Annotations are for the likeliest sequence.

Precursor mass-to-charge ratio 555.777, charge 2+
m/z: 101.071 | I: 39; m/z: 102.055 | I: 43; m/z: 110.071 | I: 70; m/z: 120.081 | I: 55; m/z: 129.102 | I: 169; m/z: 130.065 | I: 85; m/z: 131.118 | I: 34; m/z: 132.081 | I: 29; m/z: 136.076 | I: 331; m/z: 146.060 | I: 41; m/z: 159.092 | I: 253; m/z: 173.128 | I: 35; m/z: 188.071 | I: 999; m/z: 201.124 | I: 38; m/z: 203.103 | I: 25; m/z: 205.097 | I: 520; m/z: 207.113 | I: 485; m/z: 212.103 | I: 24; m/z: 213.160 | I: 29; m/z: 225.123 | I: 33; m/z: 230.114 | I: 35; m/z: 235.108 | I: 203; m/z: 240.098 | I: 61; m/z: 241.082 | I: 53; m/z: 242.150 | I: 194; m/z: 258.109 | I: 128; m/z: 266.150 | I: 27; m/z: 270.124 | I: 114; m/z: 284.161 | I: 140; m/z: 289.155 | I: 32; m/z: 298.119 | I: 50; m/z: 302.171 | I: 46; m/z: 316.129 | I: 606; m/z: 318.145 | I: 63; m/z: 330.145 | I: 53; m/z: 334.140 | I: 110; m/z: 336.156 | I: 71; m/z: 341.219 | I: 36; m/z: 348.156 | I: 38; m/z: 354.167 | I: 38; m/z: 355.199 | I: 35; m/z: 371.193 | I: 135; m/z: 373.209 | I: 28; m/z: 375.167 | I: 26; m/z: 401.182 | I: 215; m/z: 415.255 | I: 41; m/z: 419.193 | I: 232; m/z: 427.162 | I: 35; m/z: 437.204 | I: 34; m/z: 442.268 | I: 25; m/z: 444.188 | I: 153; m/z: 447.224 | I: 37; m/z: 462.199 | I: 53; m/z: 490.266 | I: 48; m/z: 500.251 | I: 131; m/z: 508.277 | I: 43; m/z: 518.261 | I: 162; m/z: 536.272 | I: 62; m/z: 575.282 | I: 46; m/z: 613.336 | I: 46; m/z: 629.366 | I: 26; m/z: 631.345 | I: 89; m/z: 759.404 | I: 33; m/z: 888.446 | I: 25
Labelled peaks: y(1) 205.10; y(2) 334.14; y(3) 462.20; y(4) 575.28; b(2) 235.11; b(3) 336.16; b(4) 437.20; b(5) 536.27; y(2)-H2O 316.13; y(3)-H2O 444.19; b(3)-H2O 318.15; b(4)-H2O 419.19; b(5)-H2O 518.26; b(6)-H2O 631.35; b(7)-H2O 759.40; b(8)-H2O 888.45; a(2) 207.11; a(5) 508.28; internal-TV-CO 173.13; internal-TV 201.12; internal-TT 203.10; internal-VL 213.16; internal-QE-CO 230.11; internal-QE-H2O 240.10; internal-LQ 242.15; internal-QE 258.11; internal-TTV-H2O 284.16; internal-TTV 302.17; internal-VLQ 341.22; internal-LQE 371.19; internal-TTVL 415.26; internal-TVLQ 442.27; immonium Q 101.07; immonium E 102.06; immonium Y 136.08; immonium W 159.09
Proposed peptide: AYTTVLQEW
Assignment confidence: 99%
Next best: none
Modifications: none; Elemental formula: C52H75N11O16; Calculated monoisotopic mass: 1109.5393 Da; Backbone bonds with an ion: 7 of 8; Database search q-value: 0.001; Protein: KN motif and ankyrin repeat domain-containing protein 2 (KANK2, Q63ZY3); Protein's organism: Homo sapiens; Neutral mass: 1109.539 Da

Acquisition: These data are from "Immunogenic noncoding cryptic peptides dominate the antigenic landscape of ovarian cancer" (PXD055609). The sample was obtained from Homo sapiens. Sample details: clinical group: metastatic ovarian cancer; extract: HLA class I immunopeptidome. The workflow contained no protease digestion step. Fragmentation: HCD; instrument: Orbitrap Eclipse.